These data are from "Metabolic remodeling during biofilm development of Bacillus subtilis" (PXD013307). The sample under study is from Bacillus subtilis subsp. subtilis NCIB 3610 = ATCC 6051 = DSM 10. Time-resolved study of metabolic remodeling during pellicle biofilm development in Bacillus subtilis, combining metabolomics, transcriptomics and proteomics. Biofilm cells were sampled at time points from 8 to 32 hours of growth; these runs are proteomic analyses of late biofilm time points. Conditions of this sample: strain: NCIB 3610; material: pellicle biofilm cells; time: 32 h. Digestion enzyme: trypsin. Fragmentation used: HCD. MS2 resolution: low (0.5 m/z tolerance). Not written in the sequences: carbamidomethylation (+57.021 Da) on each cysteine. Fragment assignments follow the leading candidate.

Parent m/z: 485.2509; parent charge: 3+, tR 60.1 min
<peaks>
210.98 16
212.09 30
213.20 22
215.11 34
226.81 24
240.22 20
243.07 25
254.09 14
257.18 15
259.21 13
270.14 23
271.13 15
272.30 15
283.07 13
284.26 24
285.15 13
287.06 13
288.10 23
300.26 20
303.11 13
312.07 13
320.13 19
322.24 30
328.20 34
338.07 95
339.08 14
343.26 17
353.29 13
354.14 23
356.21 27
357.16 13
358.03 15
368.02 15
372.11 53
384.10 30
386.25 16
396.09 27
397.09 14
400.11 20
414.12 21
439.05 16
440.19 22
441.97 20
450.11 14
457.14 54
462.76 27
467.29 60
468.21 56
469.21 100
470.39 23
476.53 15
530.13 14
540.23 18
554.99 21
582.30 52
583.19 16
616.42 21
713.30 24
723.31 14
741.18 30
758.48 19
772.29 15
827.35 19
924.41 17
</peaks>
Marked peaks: {"322.24": "y2", "469.21": "y3", "582.30": "y4", "713.30": "y5", "827.35": "y6", "414.12": "y6^2+", "924.41": "y7", "462.76": "y7^2+", "554.99": "y9^2+", "215.11": "b2-H2O", "328.20": "b3-H2O", "723.31": "b7-H2O", "470.39": "y3 isotope", "583.19": "y4 isotope"}
Assignment: MTIPSPNMLFFR
Confidence: confident
Next best: none in contention
Modifications: none; Chemical formula: C67H104N16O16S2; Error: +3.5 ppm; Explained intensity: 27%; Bonds covered: 7 of 11; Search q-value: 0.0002; Organism: Bacillus subtilis